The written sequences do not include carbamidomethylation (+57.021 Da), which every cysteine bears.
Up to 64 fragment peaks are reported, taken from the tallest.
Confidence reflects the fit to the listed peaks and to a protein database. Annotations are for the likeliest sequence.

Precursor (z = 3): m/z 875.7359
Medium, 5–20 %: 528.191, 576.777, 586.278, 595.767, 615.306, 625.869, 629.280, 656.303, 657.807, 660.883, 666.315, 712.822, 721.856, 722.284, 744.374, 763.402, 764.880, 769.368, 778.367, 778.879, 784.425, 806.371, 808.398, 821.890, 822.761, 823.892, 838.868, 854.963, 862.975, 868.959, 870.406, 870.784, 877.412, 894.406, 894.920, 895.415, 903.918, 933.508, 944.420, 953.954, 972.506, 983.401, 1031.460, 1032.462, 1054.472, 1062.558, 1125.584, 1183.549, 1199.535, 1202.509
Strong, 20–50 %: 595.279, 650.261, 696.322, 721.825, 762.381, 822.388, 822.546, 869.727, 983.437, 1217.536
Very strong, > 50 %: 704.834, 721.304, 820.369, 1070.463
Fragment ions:
  650.261 y6
  721.304 y7 +A
  820.369 y8 +V
  983.437 y9 +Y
  1070.463 y10 +S
  1183.549 y11 +L
  656.303 y12++ +Q
  704.834 y13++ +P
  944.420 b7
  1031.460 b8 +S
  1217.536 b9 +W
  657.807 b10++ +P
  721.825 b11++ +Q
  778.367 b12++ +L
  821.890 b13++ +S
  696.322 y13-NH3++
  1199.535 b9-H2O
  712.822 b11-H2O++
  769.368 b12-H2O++
  894.406 b14-H2O++
  894.920 b14-NH3++
  1202.509 b20-H2O++
  869.727 p-H2O+++
  822.388 b13++ 13C
  895.415 b14-NH3++ 13C
  1032.462 b8 13C
Peptide candidates:
#1 YYFYHGLSWPQLSYVAEDDSGK - 90%
Precursor mass error: -0.0 ppm
Bonds covered: 10 of 21
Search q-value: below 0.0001
Stretches of unproven order: Y1-L7, E17-K22

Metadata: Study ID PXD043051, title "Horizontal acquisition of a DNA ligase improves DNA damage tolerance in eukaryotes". The biological material was derived from Adineta vaga. Conditions of this sample: material: whole animal soluble protein extract. Proteolysis: trypsin. Data were collected on timsTOF Pro.